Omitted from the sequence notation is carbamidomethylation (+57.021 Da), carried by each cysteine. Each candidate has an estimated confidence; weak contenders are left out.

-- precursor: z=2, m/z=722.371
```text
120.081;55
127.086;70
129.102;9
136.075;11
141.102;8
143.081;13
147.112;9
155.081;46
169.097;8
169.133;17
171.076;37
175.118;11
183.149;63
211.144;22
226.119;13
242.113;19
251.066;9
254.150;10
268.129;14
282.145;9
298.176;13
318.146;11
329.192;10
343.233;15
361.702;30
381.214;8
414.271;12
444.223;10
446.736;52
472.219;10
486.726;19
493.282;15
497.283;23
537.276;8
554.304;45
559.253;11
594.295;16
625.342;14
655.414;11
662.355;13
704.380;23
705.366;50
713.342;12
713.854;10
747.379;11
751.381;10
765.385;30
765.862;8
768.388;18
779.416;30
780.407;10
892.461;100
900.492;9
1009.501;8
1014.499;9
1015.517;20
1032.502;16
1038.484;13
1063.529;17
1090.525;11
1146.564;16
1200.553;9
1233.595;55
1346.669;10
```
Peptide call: PLSMDNMLQAPVK
Probability correct: 0.99
Could also be: none close
Chemical formula: C62H106N16O19S2
Theoretical neutral mass: 1442.7262 Da
Matched intensity: 21%
Bonds covered: 9 of 12
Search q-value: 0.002
Species: Rattus norvegicus
Stretches of unproven order: N6-M7, L8-Q9, P11-V12
Ion assignments: y(1)-H2O 129.102; y(1) 147.112; a(2) 183.149; b(2) 211.144; b(3) 298.176; y(3) 343.233; y(4) 414.271; y(6) 655.414; prec-NH3²⁺ 713.854; y(8) 900.492; y(9) 1015.517; y(10) 1146.564; y(11) 1233.595; y(12) 1346.669

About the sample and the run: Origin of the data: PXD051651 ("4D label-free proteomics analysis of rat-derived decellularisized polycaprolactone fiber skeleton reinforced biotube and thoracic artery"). The sample was taken from Rattus norvegicus. Sample details: material: decellularized polycaprolactone fiber reinforced biotube. The peptides result from digestion with trypsin. Spectra from Orbitrap Fusion, fragmentation method HCD.